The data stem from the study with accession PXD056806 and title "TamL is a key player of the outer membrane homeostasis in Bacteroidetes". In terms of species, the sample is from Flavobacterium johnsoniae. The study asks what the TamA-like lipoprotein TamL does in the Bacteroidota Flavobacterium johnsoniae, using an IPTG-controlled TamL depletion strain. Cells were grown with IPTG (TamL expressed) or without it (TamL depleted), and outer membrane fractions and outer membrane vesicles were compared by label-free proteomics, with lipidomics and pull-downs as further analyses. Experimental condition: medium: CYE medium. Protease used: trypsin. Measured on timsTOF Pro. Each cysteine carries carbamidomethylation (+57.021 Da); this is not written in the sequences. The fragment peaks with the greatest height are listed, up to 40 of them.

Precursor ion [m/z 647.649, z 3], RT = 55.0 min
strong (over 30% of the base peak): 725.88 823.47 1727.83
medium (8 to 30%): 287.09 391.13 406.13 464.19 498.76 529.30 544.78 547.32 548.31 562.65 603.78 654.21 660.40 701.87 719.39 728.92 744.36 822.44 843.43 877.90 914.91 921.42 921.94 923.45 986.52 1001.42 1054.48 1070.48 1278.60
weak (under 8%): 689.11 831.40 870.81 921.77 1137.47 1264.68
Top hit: VNYDYDGKYYITGTIR (90%)
PTMs: none; Elemental formula: C89H129N21O28; Explained intensity: 34%; From protein: TonB-linked outer membrane protein, SusC/RagA family (SAMN05444388_1266, A0A1M5W982); Organism: Flavobacterium johnsoniae; Neutral mass: 1939.925 Da; Order not fixed by the main ion series: Y3-K8, T12-R16
Ions assigned: 529.30 is y5-H2O | 547.32 is y5 | 660.40 is y6 | 823.47 is y7 | 921.42 is y15²⁺ | 986.52 is y8 | 1727.83 is y14